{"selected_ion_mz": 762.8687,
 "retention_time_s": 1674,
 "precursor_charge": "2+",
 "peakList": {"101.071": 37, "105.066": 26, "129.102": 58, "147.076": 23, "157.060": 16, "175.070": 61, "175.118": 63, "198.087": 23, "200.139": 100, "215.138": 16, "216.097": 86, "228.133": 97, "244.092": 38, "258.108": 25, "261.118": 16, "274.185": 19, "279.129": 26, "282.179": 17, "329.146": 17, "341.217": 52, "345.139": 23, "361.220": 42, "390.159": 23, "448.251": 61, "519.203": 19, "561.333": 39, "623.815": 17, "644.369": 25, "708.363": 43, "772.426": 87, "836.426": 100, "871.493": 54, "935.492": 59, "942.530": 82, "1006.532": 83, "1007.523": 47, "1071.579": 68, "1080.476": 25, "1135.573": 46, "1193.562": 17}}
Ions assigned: y1 at 175.118; y2 at 274.185; y3 at 361.220; y4 at 448.251; y5 at 561.333; y6 at 708.363; y7 at 836.426; y8 at 935.492; y9 at 1006.532; y10 at 1135.573; b2 at 175.070; b4 at 390.159; b5 at 519.203; y6-64 at 644.369; y7-64 at 772.426; y8-64 at 871.493; y9-64 at 942.530; y10-64 at 1071.579; b2-18 at 157.060; b3-18 at 244.092; a2 at 147.076; internal SQ-18 at 198.087; internal VQ-28 at 200.139; internal SQ at 216.097; internal VQ at 228.133; internal QE at 258.108; internal QEA at 329.146; internal SQE at 345.139; immonium Q at 101.071
Candidates:
* SSSQEAVQM[Oxidation]LSSVR (0.99)
Molecular formula: C60H105N19O25S
Theoretical neutral mass: 1523.7250 Da
Precursor mass error: -1.4 ppm
Share of listed intensity explained: 82%
Backbone bonds with an ion: 11 of 13
From protein: Tetratricopeptide repeat protein 27 (TTC27, Q6P3X3)
Residues: 779-792
Species: Homo sapiens
Precursor neutral mass: 1523.723 Da
Stretches of unproven order: S3-Q4

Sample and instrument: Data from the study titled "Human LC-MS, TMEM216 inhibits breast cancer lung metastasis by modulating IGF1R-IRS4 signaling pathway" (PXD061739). This sample is of Homo sapiens origin. Experimental condition: strain: 293FT; material: cells; genotype: Flag-TMEM216 expression; treatment: Flag pull-down, bait TMEM216; extract: anti-Flag affinity eluate, SDS-PAGE gel band. Peptides were produced with trypsin as the protease. The fragmentation method was HCD, and the measurements were made on Q Exactive.